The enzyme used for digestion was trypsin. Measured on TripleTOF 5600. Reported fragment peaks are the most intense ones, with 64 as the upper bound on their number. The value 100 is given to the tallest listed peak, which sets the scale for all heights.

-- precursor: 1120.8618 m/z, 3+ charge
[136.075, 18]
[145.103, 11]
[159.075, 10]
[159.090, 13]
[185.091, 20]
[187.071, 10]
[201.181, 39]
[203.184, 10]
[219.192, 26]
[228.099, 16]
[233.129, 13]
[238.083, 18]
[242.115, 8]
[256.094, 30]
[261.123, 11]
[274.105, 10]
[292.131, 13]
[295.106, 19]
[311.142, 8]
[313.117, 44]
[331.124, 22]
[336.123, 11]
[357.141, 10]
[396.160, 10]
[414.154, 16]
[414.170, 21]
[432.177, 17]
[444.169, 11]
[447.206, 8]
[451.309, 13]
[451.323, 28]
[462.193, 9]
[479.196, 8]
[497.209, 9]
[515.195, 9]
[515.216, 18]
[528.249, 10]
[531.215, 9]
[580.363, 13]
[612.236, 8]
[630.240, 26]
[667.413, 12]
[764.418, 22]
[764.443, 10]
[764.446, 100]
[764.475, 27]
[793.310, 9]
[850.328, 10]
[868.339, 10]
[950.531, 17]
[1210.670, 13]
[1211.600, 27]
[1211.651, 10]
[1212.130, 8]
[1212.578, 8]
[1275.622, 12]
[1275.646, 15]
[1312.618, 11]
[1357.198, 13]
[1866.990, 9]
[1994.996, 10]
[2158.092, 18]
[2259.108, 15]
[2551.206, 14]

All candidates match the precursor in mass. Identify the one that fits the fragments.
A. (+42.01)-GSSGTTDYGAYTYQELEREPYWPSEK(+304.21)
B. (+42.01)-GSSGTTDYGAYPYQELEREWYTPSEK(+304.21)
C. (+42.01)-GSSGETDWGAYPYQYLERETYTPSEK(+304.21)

It is A, (+42.01)-GSSGTTDYGAYTYQELEREPYWPSEK(+304.21). Match counts for b and y ions: 15 for A, 11 for B and 6 for C.

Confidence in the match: 99%
Fragment ions: 764.446: y4, 313.117: b4-H2O, 256.094: b3-H2O, 451.323: y1, 1211.600: y16^2, 630.240: b7-H2O, 331.124: b4, 414.170: b5-H2O, 185.091: int. PS, 136.075: immonium Y, 515.216: b6-H2O, 2158.092: y14, 432.177: b5, 950.531: y5, 2259.108: y15, 580.363: y2, 159.090: immonium W, 292.131: int. YQ, 233.129: int. PY-CO, 1275.622: y18^2, 261.123: int. PY, 336.123: int. DYG, 187.071: b2, 159.075: a2, 274.105: b3, 868.339: b9, 1994.996: y13, 850.328: b9-H2O, 1866.990: y12, 793.310: b8-H2O, 447.206: int. PYW